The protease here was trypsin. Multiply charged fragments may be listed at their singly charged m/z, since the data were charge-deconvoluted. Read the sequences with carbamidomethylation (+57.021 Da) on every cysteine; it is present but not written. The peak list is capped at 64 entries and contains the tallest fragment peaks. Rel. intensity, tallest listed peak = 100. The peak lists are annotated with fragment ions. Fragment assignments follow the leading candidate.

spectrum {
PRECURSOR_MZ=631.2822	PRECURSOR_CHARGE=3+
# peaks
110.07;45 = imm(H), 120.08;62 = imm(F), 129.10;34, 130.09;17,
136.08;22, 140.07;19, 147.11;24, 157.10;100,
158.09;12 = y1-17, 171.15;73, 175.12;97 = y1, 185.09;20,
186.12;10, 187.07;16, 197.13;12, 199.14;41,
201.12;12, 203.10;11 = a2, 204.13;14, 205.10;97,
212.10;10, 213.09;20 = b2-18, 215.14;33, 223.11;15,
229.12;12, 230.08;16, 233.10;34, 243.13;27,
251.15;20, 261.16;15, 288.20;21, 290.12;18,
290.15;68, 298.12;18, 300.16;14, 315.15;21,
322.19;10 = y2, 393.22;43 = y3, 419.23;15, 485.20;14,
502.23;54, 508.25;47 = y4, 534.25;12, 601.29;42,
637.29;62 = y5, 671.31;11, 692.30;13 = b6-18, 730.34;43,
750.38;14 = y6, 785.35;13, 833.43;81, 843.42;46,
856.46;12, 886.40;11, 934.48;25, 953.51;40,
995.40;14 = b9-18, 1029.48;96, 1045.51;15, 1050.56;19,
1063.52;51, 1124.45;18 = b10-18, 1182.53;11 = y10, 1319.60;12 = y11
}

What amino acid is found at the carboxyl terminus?
It is arginine (R).

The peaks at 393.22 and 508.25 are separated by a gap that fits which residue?
Observed 115.03, residue mass 115.03, matched to asparagine (N) with deamidation.

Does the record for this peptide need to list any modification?
Yes. Modification list: deamidation on N13.

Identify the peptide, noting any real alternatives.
{"ETENVHSSEEIEN[+0.9840]AFR": "99%"}

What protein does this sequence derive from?
Spectrin alpha chain isoform X1 (LOC118262349, A0A9R0DVP7, Spodoptera frugiperda), residues 2374 to 2389 (shared; other genes: 1).

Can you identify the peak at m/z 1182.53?
It is y10 at m/z 1182.53: the last 10 residues (SSEEIENAFR), charge 1+.